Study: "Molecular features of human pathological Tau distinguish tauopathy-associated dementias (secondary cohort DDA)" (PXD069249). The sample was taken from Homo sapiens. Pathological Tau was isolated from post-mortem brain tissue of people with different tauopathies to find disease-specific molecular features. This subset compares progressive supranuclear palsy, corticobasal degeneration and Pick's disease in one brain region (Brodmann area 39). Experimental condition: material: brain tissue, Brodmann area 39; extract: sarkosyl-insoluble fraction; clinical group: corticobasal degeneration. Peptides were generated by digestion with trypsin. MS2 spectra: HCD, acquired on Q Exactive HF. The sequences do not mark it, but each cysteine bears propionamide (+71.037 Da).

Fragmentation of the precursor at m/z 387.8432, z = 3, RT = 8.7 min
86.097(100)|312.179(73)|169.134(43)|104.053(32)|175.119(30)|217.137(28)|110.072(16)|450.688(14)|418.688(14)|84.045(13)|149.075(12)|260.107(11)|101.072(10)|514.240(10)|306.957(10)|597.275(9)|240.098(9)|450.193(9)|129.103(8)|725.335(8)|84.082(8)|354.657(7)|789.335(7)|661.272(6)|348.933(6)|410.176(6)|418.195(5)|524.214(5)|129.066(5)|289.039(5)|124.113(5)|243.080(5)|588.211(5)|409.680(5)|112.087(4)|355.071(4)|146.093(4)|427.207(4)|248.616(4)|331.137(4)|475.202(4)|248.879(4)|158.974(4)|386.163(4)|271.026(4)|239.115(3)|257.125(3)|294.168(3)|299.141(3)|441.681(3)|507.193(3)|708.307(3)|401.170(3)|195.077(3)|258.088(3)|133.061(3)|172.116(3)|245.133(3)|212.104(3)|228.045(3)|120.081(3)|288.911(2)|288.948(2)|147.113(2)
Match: IMQQM(+15.99)SDHR
Posterior probability: 0.99
Competing matches: none
Mods: oxidation on M5
Chemical formula: C45H76N16O16S2
Calculated monoisotopic mass: 1160.5067 Da
Mass error: +1.0 ppm
Explained intensity: 65%
Backbone bonds with an ion: 7 of 8
Protein match: N(G),N(G)-dimethylarginine dimethylaminohydrolase 1 (DDAH1, O94760)
Organism: Homo sapiens
Fragment annotation: 84.045 imm Q-NH3, 86.097 imm L/I, 101.072 imm Q, 104.053 imm M, 110.072 imm H, 112.087 imm R-NH3, 175.119 y1+, 217.137 a2+, 245.133 b2+, 248.616 y4-H2O++, 257.125 internal QQ, 260.107 internal MQ, 294.168 y2-H2O+, 299.141 y5-CH4SO++, 312.179 y2+, 331.137 y5++, 386.163 y6-H2O++, 410.176 y3-NH3+, 427.207 y3+, 450.193 y7-H2O++, 450.688 y7-NH3++, 514.240 y4+, 597.275 y5-CH4SO+, 661.272 y5+, 725.335 y6-CH4SO+, 789.335 y6+